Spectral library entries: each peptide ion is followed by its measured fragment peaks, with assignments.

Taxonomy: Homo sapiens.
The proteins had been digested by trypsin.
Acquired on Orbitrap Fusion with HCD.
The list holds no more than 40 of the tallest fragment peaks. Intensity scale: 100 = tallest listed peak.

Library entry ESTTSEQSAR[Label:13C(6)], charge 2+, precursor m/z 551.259
129.102	4	?
157.097	5	?
171.077	12	?
173.433	8	?
175.108	6	?
181.061	4	?
181.140	9	y1
185.092	4	?
189.088	8	a2
199.072	10	b2-18
217.082	5	b2
252.109	6	?
254.115	6	?
272.124	5	?
275.174	4	?
300.121	7	b3-18
337.151	7	?
339.209	20	y3
365.147	6	?
374.690	5	?
383.155	17	?
401.169	5	b4-18
403.693	4	?
412.201	5	?
425.213	10	?
449.255	4	y4-18
450.242	5	y4-17
452.182	8	?
467.267	33	y4
470.188	6	?
578.301	6	y5-18
596.310	38	y5
665.335	9	y6-18
666.322	6	y6-17
683.208	5	?
683.341	100	y6
766.375	4	y7-18
784.388	55	y7
885.437	36	y8
972.474	5	y9
Certainty: confident

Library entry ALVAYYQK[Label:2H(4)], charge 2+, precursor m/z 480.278
133.128	6	y1-18
136.076	33	imm(Y)
137.117	5	?
143.118	7	internal VA-28
151.138	6	y1
157.134	100	a2
171.113	10	internal VA
181.098	5	?
185.129	55	b2
185.164	6	?
207.113	5	internal AY-28
210.025	13	?
212.021	4	?
235.108	9	internal AY
236.041	5	?
239.176	4	?
244.160	7	?
261.187	14	y2-18
262.169	22	y2-17
279.197	18	y2
284.198	9	b3
289.155	4	?
292.129	18	internal YQ
299.139	9	internal YY-28
327.135	5	internal YY
334.176	18	internal VAY
341.221	7	?
398.171	8	internal AYY
407.225	7	?
415.198	5	?
438.271	10	?
442.260	30	y3
455.192	6	internal YYQ
469.245	7	?
497.242	4	internal VAYY
605.323	36	y4
675.354	5	?
676.360	65	y5
774.415	4	?
775.428	52	y6
Certainty: confident